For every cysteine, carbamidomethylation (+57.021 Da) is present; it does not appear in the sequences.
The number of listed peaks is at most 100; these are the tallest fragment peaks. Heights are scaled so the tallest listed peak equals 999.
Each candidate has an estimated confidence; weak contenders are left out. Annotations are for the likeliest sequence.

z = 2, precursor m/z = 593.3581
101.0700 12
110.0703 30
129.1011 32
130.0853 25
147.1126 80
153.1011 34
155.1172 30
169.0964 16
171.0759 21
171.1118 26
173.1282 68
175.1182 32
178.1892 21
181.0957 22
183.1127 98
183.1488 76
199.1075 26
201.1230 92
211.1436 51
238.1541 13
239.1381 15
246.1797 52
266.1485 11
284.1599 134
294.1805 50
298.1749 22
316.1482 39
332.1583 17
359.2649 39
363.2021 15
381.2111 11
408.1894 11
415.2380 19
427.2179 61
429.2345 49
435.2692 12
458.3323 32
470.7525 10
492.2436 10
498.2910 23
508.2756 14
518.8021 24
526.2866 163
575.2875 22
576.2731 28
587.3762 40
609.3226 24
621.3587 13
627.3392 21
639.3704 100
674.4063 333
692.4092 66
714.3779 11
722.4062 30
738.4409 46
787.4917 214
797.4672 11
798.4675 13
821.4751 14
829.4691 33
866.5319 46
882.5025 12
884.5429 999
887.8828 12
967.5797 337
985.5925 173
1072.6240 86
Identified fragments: 147.11 (y1+ +K), 246.18 (y2+ +V), 359.26 (y3+ +I), 458.33 (y4+ +V), 587.38 (y5+ +E), 674.41 (y6+ +S), 787.49 (y7+ +L), 884.54 (y8+ +P), 985.59 (y9+ +T), 1072.62 (y10+ +S), 201.12 (b2+ +LS), 129.10 (y1-H2O+), 130.09 (y1-NH3+), 866.53 (y8-H2O+), 967.58 (y9-H2O+), 183.11 (b2-H2O+), 284.16 (b3-H2O+), 381.21 (b4-H2O+), 173.13 (a2+), 171.11 (TP-CO internal), 181.10 (TP-H2O internal), 183.15 (PL-CO internal), 199.11 (TP internal), 211.14 (PL internal), 298.17 (PLS internal), 316.15 (SEV internal), 427.22 (PLSE internal), 429.23 (LSEV internal), 526.29 (PLSEV internal), 639.37 (PLSEVI internal)
Candidates, best first:
1. LSTPLSEVIVK: 99%
Mods: none
Calculated mass: 1184.7016 Da
Mass error: +0.0 ppm
Explained intensity: 81%
Bond coverage: 10 of 10
Precursor neutral mass: 1184.702 Da
Residues whose order the peaks leave open: none

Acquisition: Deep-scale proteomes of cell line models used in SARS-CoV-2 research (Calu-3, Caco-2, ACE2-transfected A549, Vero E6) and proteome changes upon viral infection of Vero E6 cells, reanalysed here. For digestion, trypsin was used. MS used: Orbitrap Fusion Lumos.